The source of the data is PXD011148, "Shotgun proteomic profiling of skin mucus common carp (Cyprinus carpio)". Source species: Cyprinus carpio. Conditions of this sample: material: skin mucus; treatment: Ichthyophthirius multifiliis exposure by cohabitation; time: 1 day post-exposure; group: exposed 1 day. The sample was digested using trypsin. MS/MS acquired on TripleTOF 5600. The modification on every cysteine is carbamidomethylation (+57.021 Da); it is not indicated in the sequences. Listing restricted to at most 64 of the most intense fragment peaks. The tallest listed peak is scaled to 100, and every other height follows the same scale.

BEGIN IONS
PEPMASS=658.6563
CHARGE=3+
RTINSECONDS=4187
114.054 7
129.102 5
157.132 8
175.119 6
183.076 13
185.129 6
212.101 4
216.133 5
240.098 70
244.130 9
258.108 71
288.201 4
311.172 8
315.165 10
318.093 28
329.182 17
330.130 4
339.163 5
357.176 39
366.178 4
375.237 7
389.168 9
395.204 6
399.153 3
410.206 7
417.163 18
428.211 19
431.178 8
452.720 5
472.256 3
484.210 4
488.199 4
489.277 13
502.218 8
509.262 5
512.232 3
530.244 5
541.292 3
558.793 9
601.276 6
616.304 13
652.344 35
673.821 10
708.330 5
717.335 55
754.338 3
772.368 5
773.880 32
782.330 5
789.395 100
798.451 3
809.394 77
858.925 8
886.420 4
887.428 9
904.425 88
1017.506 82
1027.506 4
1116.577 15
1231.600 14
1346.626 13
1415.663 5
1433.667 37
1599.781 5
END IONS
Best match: [Acetyl]-ASGVAISDDVIDHYNSIR, secure, 99%
PTMs: acetylation on the N-terminus
Molecular formula: C84H132N24O31
Calculated monoisotopic mass: 1972.9490 Da
Error: -1.0 ppm
Explained intensity: 93%
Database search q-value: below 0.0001
Organism: Cyprinus carpio
Precursor neutral mass: 1972.947 Da
Peaks accounted for:
  789.395 y6+
  904.425 y7+
  1017.506 y8+
  809.394 y14++
  258.108 b3+
  240.098 b3-H2O+
  717.335 y12++
  357.176 b4+
  1433.667 y12+
  652.344 y5+
  773.880 y13++
  318.093 SDD internal
  428.211 b5+
  417.163 SDDV internal
  329.182 a4+
  1116.577 y9+
  1231.600 y10+
  1346.626 y11+
  616.304 y10++
  489.277 y4+
  183.076 b2-H2O+
  315.165 NSI internal
  673.821 y11++
  887.428 y16++
  558.793 y9++
  244.130 SGV internal
  157.132 AI-CO internal
  431.178 ISDD internal
  858.925 y15++
  114.054 b1+
  375.237 y3+
  410.206 b5-H2O+
  185.129 AI internal
  175.119 y1+
  395.204 y6++
  772.368 y6-NH3+
  339.163 b4-H2O+
  509.262 y8++
  1599.781 y14-H2O+
  1415.663 y12-H2O+
  708.330 y12-H2O++
  452.720 y7++
  330.130 DDV internal
  288.201 y2+
  366.178 IDH internal
  886.420 y7-H2O+
  541.292 b6+
  472.256 y4-NH3+